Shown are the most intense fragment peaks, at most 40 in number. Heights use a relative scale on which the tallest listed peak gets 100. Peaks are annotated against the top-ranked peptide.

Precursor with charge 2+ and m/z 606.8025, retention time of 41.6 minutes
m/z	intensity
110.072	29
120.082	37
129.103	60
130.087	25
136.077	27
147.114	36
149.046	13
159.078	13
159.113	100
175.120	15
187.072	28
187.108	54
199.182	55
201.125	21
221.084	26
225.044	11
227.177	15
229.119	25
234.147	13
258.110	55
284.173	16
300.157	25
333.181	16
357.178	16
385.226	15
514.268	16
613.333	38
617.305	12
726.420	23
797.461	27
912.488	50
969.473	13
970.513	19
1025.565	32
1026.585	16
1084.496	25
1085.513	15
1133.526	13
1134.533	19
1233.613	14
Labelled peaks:
- immonium F, 120.082
- y1-H2O, 129.103
- y1-NH3, 130.087
- y1, 147.114
- y3, 333.181
- y8, 969.473
- y9, 1084.496
Leading candidate: KDFDNLFGEK
Probability: 90%
Modified residues: none | Elemental formula: C55H81N13O18 | Monoisotopic mass: 1211.5823 Da | Explained intensity: 20% | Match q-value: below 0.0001 | Source protein: Mitochondrial GTP/GDP carrier protein 1 (GGC1, P38988) | Position in protein: 106-115 | Taxon: Saccharomyces cerevisiae | Order not shown by the fragments: F3-F7, G8-E9

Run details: The material is from Saccharomyces cerevisiae. Sample details: material: mitochondria; genotype: fmp40 deletion; method: Orbitrap Exploris 480, DDA positive mode. Enzyme: trypsin. Peptides were fragmented with HCD.